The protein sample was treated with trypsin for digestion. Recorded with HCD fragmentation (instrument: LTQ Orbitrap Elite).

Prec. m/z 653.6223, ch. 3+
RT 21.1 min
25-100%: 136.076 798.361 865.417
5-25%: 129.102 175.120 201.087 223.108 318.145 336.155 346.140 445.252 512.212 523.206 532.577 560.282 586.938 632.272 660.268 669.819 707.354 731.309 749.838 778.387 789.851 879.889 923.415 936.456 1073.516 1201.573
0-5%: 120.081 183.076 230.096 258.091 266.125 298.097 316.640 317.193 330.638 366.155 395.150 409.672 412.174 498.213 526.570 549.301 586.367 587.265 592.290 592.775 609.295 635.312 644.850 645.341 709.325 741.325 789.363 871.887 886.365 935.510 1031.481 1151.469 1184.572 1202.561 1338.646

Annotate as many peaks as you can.
y1 +R: 175.120
y3 +AA: 317.193
y4 +Q: 445.252
y5 +D: 560.282
y6 +F: 707.354
y7 +A: 778.387
y8 +S: 865.417
y9 +A: 936.456
y10 +H: 1073.516
y11 +Q: 1201.573
y12 +H: 1338.646
y12^2: 669.819
y13^2 +C[Carbamidomethyl]: 749.838
y14^2 +P: 798.361
y14^3: 532.577
y15^2 +Y: 879.889
y16^2 +S: 923.415
b2 +[Acetyl]-AS: 201.087
b7: 886.365
b8^2 +H: 512.212
y11-H2O^2: 592.290
y11-NH3^2: 592.775
y13-NH3^2: 741.325
y14-H2O^2: 789.363
y14-NH3^2: 789.851
b2-H2O: 183.076
b3-H2O: 346.140
a3: 336.155
int. PC[Carbamidomethyl]-CO: 230.096
int. PC[Carbamidomethyl]: 258.091
int. HQ: 266.125
int. C[Carbamidomethyl]H: 298.097
int. PC[Carbamidomethyl]H: 395.150
int. PC[Carbamidomethyl]HQ: 523.206
int. PC[Carbamidomethyl]HQH: 660.268
int. PC[Carbamidomethyl]HQHA: 731.309
immonium F: 120.081
immonium Y: 136.076

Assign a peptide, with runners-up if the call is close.
[Acetyl]-ASYPC[Carbamidomethyl]HQHASAFDQAAR
How sure: 99%